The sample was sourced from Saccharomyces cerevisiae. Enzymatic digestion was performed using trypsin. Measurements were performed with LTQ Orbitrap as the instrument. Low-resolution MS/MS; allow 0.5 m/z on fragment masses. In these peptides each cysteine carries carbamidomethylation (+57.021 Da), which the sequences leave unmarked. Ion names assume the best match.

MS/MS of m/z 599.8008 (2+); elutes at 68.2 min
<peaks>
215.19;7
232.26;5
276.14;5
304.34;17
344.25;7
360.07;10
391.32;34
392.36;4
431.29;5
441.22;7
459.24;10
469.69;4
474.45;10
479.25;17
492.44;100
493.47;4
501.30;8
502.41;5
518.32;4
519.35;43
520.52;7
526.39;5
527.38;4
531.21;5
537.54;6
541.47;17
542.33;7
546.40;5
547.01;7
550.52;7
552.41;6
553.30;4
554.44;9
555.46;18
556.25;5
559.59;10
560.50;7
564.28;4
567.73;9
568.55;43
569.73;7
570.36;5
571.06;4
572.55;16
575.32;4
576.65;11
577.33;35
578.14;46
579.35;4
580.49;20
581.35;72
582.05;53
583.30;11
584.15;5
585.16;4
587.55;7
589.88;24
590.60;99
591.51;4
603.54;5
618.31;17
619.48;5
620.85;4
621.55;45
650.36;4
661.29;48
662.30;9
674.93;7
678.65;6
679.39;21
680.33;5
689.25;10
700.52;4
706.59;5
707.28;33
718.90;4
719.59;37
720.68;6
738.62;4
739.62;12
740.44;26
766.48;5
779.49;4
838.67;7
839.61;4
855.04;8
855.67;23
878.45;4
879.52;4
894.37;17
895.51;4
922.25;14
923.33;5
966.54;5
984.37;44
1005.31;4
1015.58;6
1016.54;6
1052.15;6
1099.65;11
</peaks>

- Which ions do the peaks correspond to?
  740.44 y6; 855.67 y7 +D; 984.37 y8 +E; 1099.65 y9 +D; 215.19 b2 +VD; 344.25 b3 +E; 459.24 b4 +D; 966.54 y8-H2O; 541.47 y9-H2O²⁺; 441.22 b4-H2O; 590.60 precursor-H2O²⁺

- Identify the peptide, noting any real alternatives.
  VDEDLEPTFK[Label:13C(6)]
Confidence: good
Close rivals: nothing close

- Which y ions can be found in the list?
  y6, y7, y8 and y9.

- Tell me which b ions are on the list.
  b2, b3 and b4.